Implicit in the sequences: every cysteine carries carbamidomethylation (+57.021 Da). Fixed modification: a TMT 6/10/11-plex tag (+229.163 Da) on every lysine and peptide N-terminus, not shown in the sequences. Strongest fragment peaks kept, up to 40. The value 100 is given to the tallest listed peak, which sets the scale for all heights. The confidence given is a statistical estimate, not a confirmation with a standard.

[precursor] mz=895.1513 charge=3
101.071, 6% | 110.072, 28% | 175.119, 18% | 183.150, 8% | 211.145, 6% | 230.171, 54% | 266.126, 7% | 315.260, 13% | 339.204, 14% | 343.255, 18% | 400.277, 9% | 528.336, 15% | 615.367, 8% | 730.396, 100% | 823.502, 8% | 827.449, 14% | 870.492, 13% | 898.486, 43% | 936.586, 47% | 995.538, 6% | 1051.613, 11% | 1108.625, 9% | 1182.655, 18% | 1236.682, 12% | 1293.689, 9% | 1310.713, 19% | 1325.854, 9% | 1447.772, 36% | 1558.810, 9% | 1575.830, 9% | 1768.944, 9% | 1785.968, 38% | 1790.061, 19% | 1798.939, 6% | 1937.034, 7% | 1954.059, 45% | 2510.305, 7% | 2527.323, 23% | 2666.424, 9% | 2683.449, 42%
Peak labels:
| m/z | ion |
|---|---|
| 730.40 | b5 |
| 230.17 | intact tag |
| 936.59 | y5 |
| 1954.06 | y14 |
| 898.49 | b7 |
| 2683.45 | p |
| 1785.97 | y12 |
| 1447.77 | y9 |
| 110.07 | immonium H |
| 1310.71 | y8 |
| 343.26 | b1 |
| 175.12 | y1 |
| 1182.66 | y7 |
| 528.34 | b3 |
| 827.45 | b6 |
| 339.20 | int. PLQ |
| 315.26 | a1 |
| 870.49 | a7 |
| 1236.68 | b10 |
| 1051.61 | y6 |
| 1558.81 | y10-NH3 |
| 1293.69 | y8-NH3 |
| 1768.94 | y12-NH3 |
| 400.28 | b2 |
| 1575.83 | y10 |
| 1108.63 | b9 |
| 615.37 | b4 |
| 183.15 | int. PL-CO |
| 823.50 | y4 |
| 266.13 | int. QH |
| 1937.03 | y14-NH3 |
| 101.07 | immonium Q |
| 211.15 | int. PL |
| 995.54 | b8 |
Peptide call: LGQSDPAPLQHQMDIYQKR [0.99]
Molecular formula: C112[13C]8H193N31[15N]2O34S
Theoretical neutral mass: 2682.4317 Da
Error: +0.1 ppm
Cleavages seen: 16 of 18
Observed mass: 2682.432 Da

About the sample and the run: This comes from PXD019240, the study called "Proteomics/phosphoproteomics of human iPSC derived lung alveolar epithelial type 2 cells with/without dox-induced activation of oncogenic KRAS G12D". The sample material stems from Homo sapiens. Sample details: strain: iPSC line with NKX2-1 GFP and SFTPC tdTomato reporters; material: iPSC-derived alveolar epithelial type 2 cells; genotype: doxycycline-inducible KRAS G12D in AAVS1; extract: whole proteome; tmt mix: doxycycline vs vehicle. Proteolysis was carried out with trypsin. The instrument used was Q Exactive HF-X. Fragment peaks have been charge-reduced to 1+ wherever their charge could be determined.